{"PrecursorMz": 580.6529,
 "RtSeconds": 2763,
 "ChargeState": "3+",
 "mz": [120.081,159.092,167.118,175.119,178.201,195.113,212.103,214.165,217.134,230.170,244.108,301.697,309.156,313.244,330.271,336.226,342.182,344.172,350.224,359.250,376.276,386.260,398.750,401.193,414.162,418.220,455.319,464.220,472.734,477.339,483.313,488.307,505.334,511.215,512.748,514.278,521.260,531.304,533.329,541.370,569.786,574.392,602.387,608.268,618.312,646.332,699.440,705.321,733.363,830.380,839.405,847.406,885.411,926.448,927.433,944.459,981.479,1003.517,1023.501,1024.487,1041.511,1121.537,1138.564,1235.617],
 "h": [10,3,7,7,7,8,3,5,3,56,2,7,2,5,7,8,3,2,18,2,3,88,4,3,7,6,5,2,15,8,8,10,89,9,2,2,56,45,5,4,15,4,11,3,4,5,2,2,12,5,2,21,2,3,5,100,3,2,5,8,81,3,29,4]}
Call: FK[+229.1629]PPPPNSDIGWR
Match confidence: 99%
Modified residues: a TMT 6/10/11-plex tag on K2 | Molecular formula: C79[13C]4H123N20[15N]O20 | Calculated mass: 1738.9358 Da | Intensity explained: 82% | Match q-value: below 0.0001 | Source protein: Glutamate--cysteine ligase catalytic subunit (Gclc, P97494) | Residues: 411-423 | Protein's organism: Mus musculus | Precursor neutral mass: 1738.937 Da
Fragment assignments:
- imm(F), 120.081
- imm(W), 159.092
- internal PP-CO, 167.118
- y1, 175.119
- internal PP, 195.113
- internal PN, 212.103
- tag ion, 230.170
- internal GW, 244.108
- b3^2, 301.697
- internal PPN, 309.156
- y2-NH3, 344.172
- b4^2, 350.224
- b5^2, 398.750
- y3-NH3, 401.193
- internal PNSD, 414.162
- y3, 418.220
- internal K[+229.1629]P, 455.319
- y8-NH3^2, 464.220
- y8^2, 472.734
- a2, 477.339
- b2-NH3, 488.307
- b2, 505.334
- internal PPNSD, 511.215
- y9-NH3^2, 512.748
- y4-NH3, 514.278
- y9^2, 521.260
- y4, 531.304
- y10^2, 569.786
- a3, 574.392
- b3, 602.387
- internal PPPNSD, 608.268
- y11^2, 618.312
- y5, 646.332
- b4, 699.440
- y6, 733.363
- y7-NH3, 830.380
- y7, 847.406
- y8-H2O, 926.448
- y8-NH3, 927.433
- y8, 944.459
- y9-H2O, 1023.501
- y9-NH3, 1024.487
- y9, 1041.511
- y10-NH3, 1121.537
- y10, 1138.564
- y11, 1235.617

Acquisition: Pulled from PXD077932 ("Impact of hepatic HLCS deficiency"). The sample comes from Mus musculus. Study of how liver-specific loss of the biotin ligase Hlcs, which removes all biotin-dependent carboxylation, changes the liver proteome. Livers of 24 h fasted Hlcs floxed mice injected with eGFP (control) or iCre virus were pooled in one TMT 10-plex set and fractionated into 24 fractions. Sample details: run type: fraction series; material: liver; genotype: Hlcs floxed; time: 24 h fasted; tmt mix: eGFP-injected control and iCre-injected Hlcs liver knockout; fraction: 3. The digest was prepared with trypsin. MS/MS on Orbitrap Fusion Lumos, fragmentation by HCD.